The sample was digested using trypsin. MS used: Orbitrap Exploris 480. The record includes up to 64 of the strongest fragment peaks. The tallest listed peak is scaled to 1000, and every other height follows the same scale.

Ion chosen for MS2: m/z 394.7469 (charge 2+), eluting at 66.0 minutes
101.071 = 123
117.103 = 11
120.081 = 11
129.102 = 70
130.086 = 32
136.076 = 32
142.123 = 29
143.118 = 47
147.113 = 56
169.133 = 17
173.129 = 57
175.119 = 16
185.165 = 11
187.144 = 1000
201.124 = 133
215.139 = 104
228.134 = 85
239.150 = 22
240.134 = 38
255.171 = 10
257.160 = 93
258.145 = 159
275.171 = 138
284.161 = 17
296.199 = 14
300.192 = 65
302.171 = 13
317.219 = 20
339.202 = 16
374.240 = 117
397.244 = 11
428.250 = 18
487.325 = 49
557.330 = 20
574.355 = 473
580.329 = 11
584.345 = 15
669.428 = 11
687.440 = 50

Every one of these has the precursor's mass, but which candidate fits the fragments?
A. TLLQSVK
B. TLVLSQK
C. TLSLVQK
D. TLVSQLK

Answer: C

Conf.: 0.99
Labelled peaks: 187.14 -> a2; 574.36 -> y5; 258.15 -> y2-17; 275.17 -> y2; 201.12 -> internal-LS; 101.07 -> imm. Q; 374.24 -> y3; 215.14 -> b2; 257.16 -> y2-18; 228.13 -> internal-VQ; 129.10 -> y1-18; 300.19 -> internal-SLV; 173.13 -> internal-LS-28; 147.11 -> y1; 687.44 -> y6; 487.33 -> y4; 130.09 -> y1-17; 557.33 -> y5-17; 428.25 -> internal-SLVQ; 284.16 -> b3-18; 302.17 -> b3; 397.24 -> b4-18; 669.43 -> y6-18